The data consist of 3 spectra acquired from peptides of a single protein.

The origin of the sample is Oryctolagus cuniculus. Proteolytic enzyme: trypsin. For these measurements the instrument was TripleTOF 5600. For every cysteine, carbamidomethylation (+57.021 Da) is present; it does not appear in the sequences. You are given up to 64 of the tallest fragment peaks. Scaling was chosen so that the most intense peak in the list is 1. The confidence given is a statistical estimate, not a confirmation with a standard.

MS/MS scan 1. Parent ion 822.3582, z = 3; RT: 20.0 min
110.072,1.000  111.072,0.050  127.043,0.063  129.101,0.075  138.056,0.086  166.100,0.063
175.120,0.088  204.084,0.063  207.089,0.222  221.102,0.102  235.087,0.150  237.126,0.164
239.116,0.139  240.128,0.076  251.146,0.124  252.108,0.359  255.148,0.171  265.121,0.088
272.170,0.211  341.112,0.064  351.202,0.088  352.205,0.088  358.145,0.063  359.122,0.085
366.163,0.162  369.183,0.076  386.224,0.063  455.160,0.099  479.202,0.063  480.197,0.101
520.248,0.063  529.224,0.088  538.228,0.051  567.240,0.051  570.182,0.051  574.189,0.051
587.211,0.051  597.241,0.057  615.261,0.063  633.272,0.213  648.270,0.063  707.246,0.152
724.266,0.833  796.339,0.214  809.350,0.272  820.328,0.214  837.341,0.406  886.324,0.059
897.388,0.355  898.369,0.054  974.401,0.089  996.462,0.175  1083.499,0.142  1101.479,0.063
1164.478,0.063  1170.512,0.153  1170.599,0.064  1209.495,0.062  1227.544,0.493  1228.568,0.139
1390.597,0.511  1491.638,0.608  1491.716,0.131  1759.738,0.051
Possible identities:
1. HNGGNEDIHTYGSSVTYSCNPR	high, 99%
Matched peaks: 110.07: immonium H, 175.12: y1, 235.09: b2-NH3, 252.11: b2, 255.15: y2-NH3, 272.17: y2, 369.18: y3-NH3, 479.20: b9-NH3^2+, 480.20: b5, 529.22: y4-NH3, 538.23: b10^2+, 615.26: y5-H2O, 633.27: y5, 648.27: b12^2+, 707.25: b7-NH3, 724.27: b7, 796.34: y6, 809.35: a8, 820.33: b8-NH3, 837.34: b8, 897.39: y7, 974.40: b9, 996.46: y8, 1083.50: y9, 1164.48: y21^2+, 1170.51: y10, 1227.54: y11, 1390.60: y12, 1491.64: y13

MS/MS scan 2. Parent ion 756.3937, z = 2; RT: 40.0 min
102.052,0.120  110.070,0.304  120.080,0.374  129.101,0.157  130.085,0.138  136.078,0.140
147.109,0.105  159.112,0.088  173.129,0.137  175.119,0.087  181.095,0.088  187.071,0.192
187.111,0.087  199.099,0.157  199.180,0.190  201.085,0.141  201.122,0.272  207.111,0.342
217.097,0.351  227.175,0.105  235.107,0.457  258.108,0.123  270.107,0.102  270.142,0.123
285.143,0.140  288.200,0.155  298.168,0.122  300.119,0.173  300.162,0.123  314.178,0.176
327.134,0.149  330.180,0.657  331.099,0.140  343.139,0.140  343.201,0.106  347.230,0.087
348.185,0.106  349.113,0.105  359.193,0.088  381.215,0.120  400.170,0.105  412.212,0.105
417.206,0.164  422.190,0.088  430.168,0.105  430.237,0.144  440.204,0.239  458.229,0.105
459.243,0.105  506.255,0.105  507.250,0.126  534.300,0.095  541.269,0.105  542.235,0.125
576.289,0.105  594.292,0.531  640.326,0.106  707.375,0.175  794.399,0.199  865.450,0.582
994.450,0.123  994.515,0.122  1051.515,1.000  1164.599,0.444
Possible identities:
1. FSLLGEASISCTVK	high, 99%
Matched peaks: 120.08: immonium F, 129.10: y1-H2O, 130.09: y1-NH3, 173.13: int. SL-CO, 187.07: int. GE, 199.18: int. LL-CO, 201.12: int. SL, 207.11: a2, 217.10: b2-H2O, 227.18: int. LL, 235.11: b2, 258.11: int. GEA, 330.18: b3-H2O, 347.23: y3, 348.19: b3, 359.19: int. ASIS, 507.25: y4, 576.29: y5-H2O, 594.29: y5, 707.38: y6, 794.40: y7, 865.45: y8, 1051.52: y10, 1164.60: y11

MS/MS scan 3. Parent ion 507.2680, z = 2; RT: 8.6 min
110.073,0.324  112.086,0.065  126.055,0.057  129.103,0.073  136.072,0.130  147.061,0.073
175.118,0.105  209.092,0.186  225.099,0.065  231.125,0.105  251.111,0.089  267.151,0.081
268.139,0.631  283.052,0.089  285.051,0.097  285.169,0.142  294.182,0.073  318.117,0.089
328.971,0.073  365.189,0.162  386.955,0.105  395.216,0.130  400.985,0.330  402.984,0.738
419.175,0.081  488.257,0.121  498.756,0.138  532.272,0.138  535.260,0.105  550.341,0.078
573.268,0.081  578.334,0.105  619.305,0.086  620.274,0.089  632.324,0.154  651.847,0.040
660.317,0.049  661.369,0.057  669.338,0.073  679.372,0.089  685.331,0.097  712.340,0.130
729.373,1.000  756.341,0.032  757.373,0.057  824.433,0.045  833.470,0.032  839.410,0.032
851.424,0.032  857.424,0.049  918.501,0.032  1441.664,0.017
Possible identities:
1. QRPPVTCR	fairly high, 95%
Matched peaks: 112.09: immonium R-NH3, 175.12: y1, 267.15: b2-H2O, 268.14: y4^2+, 285.17: b2, 294.18: int. PPV, 318.12: y2-NH3, 365.19: y6^2+, 419.18: y3-NH3, 498.76: precursor-NH3^2+, 535.26: y4, 578.33: b5, 632.32: y5, 661.37: b6-H2O, 712.34: y6-NH3, 729.37: y6, 839.41: b7

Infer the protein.
Complement component 4 binding protein alpha (C4BPA, G1T7A2).

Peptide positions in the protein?
HNGGNEDIHTYGSSVTYSCNPR (223-244), FSLLGEASISCTVK (245-258), QRPPVTCR (441-448).

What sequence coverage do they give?
The peptides cover 44 of the 635 residues, i.e. 7%.